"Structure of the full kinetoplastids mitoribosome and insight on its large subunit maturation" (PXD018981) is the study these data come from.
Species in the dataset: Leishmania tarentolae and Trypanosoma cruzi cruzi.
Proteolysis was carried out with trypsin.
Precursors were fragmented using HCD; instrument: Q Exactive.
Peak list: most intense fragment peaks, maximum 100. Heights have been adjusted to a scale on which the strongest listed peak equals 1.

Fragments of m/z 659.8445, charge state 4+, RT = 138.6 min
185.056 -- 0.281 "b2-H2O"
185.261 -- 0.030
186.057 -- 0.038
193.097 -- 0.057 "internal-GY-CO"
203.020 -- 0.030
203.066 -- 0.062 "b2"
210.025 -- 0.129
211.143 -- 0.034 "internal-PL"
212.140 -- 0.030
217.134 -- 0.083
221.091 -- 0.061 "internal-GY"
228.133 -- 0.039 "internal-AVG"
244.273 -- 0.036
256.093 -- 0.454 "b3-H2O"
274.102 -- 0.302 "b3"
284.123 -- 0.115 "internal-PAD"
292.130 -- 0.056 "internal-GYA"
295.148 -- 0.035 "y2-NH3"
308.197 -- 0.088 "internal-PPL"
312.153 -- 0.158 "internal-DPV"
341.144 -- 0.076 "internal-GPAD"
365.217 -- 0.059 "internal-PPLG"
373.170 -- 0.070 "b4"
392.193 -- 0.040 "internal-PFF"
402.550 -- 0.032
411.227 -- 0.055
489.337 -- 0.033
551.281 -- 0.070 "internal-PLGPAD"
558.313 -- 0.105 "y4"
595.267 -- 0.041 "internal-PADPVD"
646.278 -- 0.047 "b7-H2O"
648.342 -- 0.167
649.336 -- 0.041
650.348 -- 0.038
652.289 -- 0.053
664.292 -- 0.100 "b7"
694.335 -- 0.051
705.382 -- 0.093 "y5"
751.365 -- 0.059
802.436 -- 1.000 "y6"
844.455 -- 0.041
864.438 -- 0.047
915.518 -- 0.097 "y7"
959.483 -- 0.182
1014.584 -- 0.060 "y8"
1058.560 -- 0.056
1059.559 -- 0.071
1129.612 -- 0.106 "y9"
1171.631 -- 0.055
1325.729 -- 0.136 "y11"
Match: DSAVGYAPPLGPADPVDVIPFFVHR
P(correct): 0.90
Alternative assignments: none
Mods: none
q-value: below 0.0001
From protein: Uncharacterized protein (LtaPh_0805500, A0A640KEM1)
Protein positions: 174-198
Species: Leishmania tarentolae
Measured neutral mass: 2635.349 Da
Residues the ladder does not order: D1-S2, G5-A7, P8-D14, P15-V16, F22-R25